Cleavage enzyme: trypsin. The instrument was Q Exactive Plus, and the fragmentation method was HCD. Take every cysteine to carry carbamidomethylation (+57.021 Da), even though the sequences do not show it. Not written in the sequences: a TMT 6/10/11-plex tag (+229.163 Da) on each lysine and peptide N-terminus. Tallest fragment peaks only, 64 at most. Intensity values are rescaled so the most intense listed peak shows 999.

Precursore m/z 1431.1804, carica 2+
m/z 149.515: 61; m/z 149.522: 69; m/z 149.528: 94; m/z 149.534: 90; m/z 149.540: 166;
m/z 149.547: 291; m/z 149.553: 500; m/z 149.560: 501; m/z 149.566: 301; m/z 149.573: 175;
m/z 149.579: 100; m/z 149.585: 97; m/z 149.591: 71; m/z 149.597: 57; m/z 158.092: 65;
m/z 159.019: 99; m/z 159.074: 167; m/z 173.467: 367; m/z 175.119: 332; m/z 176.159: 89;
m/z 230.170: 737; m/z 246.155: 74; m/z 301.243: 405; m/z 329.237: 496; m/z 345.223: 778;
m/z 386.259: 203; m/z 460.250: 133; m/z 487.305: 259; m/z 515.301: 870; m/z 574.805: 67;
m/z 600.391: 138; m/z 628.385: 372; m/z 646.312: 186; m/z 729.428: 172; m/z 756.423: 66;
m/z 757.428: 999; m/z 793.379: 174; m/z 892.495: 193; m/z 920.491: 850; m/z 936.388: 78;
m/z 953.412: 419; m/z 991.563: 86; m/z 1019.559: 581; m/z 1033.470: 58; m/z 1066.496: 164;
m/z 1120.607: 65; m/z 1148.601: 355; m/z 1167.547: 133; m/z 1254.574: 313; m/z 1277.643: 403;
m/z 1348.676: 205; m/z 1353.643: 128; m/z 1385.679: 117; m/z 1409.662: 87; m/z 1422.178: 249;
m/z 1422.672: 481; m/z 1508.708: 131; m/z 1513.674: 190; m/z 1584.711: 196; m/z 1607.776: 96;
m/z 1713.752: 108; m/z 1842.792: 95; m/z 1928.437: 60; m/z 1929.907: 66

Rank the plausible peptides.
#1 VGELEYVEEACVSTICFGEDVAR, 0.99

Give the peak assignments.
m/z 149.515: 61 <n/a>; m/z 149.522: 69 <n/a>; m/z 149.528: 94 <n/a>; m/z 149.534: 90 <n/a>; m/z 149.540: 166 <n/a>;
m/z 149.547: 291 <n/a>; m/z 149.553: 500 <n/a>; m/z 149.560: 501 <n/a>; m/z 149.566: 301 <n/a>; m/z 149.573: 175 <n/a>;
m/z 149.579: 100 <n/a>; m/z 149.585: 97 <n/a>; m/z 149.591: 71 <n/a>; m/z 149.597: 57 <n/a>; m/z 158.092: 65 <y1-NH3>;
m/z 159.019: 99 <n/a>; m/z 159.074: 167 <n/a>; m/z 173.467: 367 <n/a>; m/z 175.119: 332 <y1>; m/z 176.159: 89 <n/a>;
m/z 230.170: 737 <intact tag>; m/z 246.155: 74 <y2>; m/z 301.243: 405 <a1>; m/z 329.237: 496 <b1>; m/z 345.223: 778 <y3>;
m/z 386.259: 203 <b2>; m/z 460.250: 133 <y4>; m/z 487.305: 259 <a3>; m/z 515.301: 870 <b3>; m/z 574.805: 67 <n/a>;
m/z 600.391: 138 <a4>; m/z 628.385: 372 <b4>; m/z 646.312: 186 <y6>; m/z 729.428: 172 <a5>; m/z 756.423: 66 <n/a>;
m/z 757.428: 999 <b5>; m/z 793.379: 174 <y7>; m/z 892.495: 193 <a6>; m/z 920.491: 850 <b6>; m/z 936.388: 78 <y8-NH3>;
m/z 953.412: 419 <y8>; m/z 991.563: 86 <a7>; m/z 1019.559: 581 <b7>; m/z 1033.470: 58 <n/a>; m/z 1066.496: 164 <y9>;
m/z 1120.607: 65 <a8>; m/z 1148.601: 355 <b8>; m/z 1167.547: 133 <y10>; m/z 1254.574: 313 <y11>; m/z 1277.643: 403 <b9>;
m/z 1348.676: 205 <b10>; m/z 1353.643: 128 <y12>; m/z 1385.679: 117 <n/a>; m/z 1409.662: 87 <n/a>; m/z 1422.178: 249 <precursor-H2O++>;
m/z 1422.672: 481 <precursor-NH3++>; m/z 1508.708: 131 <b11>; m/z 1513.674: 190 <y13>; m/z 1584.711: 196 <y14>; m/z 1607.776: 96 <b12>;
m/z 1713.752: 108 <y15>; m/z 1842.792: 95 <y16>; m/z 1928.437: 60 <n/a>; m/z 1929.907: 66 <n/a>

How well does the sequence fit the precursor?
The calculated value is m/z 1431.1804, and the resulting error is 0.0 ppm.

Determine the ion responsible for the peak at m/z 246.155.
At m/z 246.155: y2, corresponding to the last 2 residues (AR), charge 1+.